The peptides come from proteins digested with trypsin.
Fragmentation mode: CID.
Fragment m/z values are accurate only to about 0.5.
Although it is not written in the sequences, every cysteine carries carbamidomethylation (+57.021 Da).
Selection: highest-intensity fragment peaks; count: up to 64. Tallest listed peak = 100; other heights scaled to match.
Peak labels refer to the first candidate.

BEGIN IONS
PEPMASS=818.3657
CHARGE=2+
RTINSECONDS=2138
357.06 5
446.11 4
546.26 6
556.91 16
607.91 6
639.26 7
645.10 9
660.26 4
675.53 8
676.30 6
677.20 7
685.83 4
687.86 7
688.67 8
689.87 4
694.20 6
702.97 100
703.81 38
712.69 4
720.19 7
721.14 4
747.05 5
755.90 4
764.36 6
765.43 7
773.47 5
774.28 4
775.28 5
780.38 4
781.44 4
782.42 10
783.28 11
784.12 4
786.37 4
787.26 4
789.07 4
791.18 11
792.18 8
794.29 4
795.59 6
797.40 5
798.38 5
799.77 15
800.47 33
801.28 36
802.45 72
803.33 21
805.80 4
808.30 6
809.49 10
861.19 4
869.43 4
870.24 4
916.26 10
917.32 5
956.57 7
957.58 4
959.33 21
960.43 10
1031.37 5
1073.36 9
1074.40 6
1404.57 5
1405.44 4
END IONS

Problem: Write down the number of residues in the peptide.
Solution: 15 amino acid residues.

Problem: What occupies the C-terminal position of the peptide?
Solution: Lysine, i.e. K.

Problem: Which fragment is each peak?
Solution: 546.26 y(5); 645.10 y(6); 959.33 y(9); 1073.36 y(10); 1404.57 y(13); 702.97 y(13)^2; 783.28 y(14)^2; 677.20 b(6); 787.26 y(7)-H2O; 660.26 b(6)-NH3; 809.49 prec-H2O^2; 960.43 y(9) M+1; 1074.40 y(10) M+1; 1405.44 y(13) M+1

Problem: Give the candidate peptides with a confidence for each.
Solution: ACPSFNPGCVSTNPK 0.99

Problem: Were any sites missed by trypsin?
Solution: Count: 0.

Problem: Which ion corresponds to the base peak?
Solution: m/z 702.97 is assigned as y(13)^2, that is, the last 13 residues (PSFNPGCVSTNPK), charge 2+.